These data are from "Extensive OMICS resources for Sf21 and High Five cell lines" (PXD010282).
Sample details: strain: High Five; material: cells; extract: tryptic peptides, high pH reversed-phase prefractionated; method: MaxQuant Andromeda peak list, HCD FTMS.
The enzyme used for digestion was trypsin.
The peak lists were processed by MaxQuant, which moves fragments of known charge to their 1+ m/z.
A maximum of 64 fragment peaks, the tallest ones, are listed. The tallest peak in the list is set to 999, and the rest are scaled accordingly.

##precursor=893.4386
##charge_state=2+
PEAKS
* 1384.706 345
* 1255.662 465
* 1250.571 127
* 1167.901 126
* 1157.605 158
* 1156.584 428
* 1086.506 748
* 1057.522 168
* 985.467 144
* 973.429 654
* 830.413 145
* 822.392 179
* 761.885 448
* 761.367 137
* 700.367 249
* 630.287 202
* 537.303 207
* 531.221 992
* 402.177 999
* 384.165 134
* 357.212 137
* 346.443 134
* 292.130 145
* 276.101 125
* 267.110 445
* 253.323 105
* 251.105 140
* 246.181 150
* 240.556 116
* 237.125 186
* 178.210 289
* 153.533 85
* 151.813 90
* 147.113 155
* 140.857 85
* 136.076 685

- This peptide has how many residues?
  Residue count: 14.

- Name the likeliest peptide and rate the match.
  #1 TYHEVVDEIYYQVK (confidence 99%)

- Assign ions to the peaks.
  y1 = 147.113 | y2 = 246.181 | y4 = 537.303 | y5 = 700.367 | y8 = 1057.522 | y9 = 1156.584 | y10 = 1255.662 | y11 = 1384.706 | b3 = 402.177 | b4 = 531.221 | b5 = 630.287 | b8 = 973.429 | b9 = 1086.506 | y3-NH3 = 357.212 | b3-H2O = 384.165 | a2 = 237.125 | int(HE) = 267.110 | int(YQ) = 292.130 | Imm-Y = 136.076

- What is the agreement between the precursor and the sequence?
  We calculate m/z 893.4383, so the error is +0.3 ppm.